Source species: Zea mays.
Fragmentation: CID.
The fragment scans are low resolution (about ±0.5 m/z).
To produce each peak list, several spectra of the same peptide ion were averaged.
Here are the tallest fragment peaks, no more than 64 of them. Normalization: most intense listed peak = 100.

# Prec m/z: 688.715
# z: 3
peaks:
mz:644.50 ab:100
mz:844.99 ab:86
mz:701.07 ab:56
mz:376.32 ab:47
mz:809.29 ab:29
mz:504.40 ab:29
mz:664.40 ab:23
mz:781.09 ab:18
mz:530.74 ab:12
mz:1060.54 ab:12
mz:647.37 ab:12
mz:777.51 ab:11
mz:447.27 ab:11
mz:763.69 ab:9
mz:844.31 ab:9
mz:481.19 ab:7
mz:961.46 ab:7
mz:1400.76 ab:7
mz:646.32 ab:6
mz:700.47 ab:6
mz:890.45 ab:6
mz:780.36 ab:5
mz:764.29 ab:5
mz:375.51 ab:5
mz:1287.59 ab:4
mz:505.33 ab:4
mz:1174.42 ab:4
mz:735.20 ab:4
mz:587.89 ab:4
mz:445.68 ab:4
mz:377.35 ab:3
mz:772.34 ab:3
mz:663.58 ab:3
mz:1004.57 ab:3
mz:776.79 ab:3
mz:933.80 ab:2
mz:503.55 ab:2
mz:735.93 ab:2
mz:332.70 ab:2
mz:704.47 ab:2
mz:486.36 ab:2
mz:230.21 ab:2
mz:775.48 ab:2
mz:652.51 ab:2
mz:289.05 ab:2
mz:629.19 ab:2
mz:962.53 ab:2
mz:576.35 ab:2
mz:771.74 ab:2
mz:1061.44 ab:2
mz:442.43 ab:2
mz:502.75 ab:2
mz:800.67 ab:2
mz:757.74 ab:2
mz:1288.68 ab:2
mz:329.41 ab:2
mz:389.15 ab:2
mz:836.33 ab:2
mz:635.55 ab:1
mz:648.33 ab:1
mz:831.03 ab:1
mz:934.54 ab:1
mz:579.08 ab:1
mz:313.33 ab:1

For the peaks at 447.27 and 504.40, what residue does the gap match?
The gap amounts to 57.13; the matching residue is glycine (G) at residue mass 57.02.

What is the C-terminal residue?
Residue: lysine (K).

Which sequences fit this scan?
(+229.16)-FQAQADAVNLIC(+57.02)GAK(+229.16) 99%

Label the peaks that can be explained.
y4++ 332.70
y1 376.32
y2 447.27
b7++ 481.19
y3-H2O 486.36
y3 504.40
b2 505.33
b8++ 530.74
b3 576.35
b10++ 644.50
y4-H2O 646.32
y4-NH3 647.37
y4-NH3 isotope 648.33
y4 664.40
b11++ 701.07
b4 704.47
y12-H2O++ 735.93
y5 777.51
y13++ 780.36
b12++ 781.09
b13++ 809.29
y14++ 844.31
b7 961.46
b7 isotope 962.53
y7 1004.57
b8 1060.54
b8 isotope 1061.44
b10 1287.59
b10 isotope 1288.68
b11 1400.76

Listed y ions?
y1, y2, y3, y4, y5, y7, y13 and y14.

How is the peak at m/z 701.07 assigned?
What appears at m/z 701.07 is b11++, namely the first 11 residues (FQAQADAVNLI), charge 2+.

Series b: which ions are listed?
b2, b3, b4, b7, b8, b10, b11, b12 and b13.